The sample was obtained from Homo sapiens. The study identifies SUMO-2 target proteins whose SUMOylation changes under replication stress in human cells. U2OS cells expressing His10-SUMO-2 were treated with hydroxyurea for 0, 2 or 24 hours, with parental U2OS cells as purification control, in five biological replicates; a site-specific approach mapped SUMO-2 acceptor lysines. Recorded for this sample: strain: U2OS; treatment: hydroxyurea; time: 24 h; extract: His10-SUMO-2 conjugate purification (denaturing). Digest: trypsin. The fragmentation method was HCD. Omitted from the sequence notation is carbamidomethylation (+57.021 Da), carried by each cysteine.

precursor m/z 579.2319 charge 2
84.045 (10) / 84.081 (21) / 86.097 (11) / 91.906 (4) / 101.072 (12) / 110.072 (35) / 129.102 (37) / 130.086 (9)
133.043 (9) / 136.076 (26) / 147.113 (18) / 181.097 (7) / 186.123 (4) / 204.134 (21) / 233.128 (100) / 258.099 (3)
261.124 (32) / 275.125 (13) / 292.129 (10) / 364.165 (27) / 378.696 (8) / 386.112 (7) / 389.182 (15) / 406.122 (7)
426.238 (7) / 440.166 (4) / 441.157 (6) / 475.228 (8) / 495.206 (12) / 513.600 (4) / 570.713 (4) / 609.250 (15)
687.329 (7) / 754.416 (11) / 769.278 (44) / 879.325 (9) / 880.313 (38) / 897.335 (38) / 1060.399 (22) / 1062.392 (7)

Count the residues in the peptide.
The peptide is 9 residues long.

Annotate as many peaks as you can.
84.045  immonium Q-NH3
84.081  immonium K-NH3
101.072  immonium Q
129.102  y1-H2O
130.086  y1-NH3
133.043  immonium C(cam)
136.076  immonium Y
147.113  y1
186.123  y2-H2O
204.134  y2
233.128  a2
261.124  b2
292.129  int. YQ
364.165  y3
389.182  b3
406.122  int. CNM
495.206  y4
570.713  prec-NH3(2+)
609.250  y5
769.278  y6
880.313  y7-NH3
897.335  y7
1060.399  y8

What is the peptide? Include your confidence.
PYQCNMCGK
Posterior probability: 99%

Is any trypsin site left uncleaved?
None present.

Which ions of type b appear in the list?
b2 and b3.

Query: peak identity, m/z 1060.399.
Identity of m/z 1060.399: y8 - the last 8 residues (YQCNMCGK), charge 1+.